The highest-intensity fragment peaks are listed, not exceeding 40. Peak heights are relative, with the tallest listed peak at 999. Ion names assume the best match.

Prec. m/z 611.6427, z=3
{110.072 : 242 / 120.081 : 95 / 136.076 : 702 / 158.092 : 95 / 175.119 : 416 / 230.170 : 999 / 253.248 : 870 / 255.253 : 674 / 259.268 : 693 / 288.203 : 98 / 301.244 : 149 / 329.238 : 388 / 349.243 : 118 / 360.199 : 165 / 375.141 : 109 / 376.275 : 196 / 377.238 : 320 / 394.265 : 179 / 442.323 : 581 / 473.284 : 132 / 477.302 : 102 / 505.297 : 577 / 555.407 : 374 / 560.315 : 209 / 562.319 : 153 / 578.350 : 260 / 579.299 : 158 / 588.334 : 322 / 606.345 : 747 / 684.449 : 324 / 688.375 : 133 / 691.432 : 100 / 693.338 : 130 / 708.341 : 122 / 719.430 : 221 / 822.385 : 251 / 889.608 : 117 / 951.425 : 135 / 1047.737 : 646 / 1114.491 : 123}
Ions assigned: y(1) = 175.119 | y(2) = 288.203 | y(5) = 579.299 | y(6) = 708.341 | y(7) = 822.385 | y(8) = 951.425 | y(9) = 1114.491 | b(1) = 377.238 | b(2) = 505.297 | b(3) = 606.345 | b(4) = 719.430 | y(1)-NH3 = 158.092 | b(3)-H2O = 588.334 | a(1) = 349.243 | a(2) = 477.302 | a(3) = 578.350 | a(4) = 691.432 | Imm-H = 110.072 | Imm-F = 120.081 | Imm-Y = 136.076 | tag ion = 230.170
Sequences that fit: {"(+229.16)-FQTLYENEN(-17.03)GHIR": "medium, 65%"}
Neutral mass: 1831.906 Da

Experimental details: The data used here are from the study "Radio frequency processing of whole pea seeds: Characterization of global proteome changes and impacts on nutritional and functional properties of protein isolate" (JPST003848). Material from Lathyrus oleraceus subsp. oleraceus was analysed. Recorded for this sample: material: seed protein isolate. The proteins had been digested by trypsin. Instrument for these spectra: Q Exactive.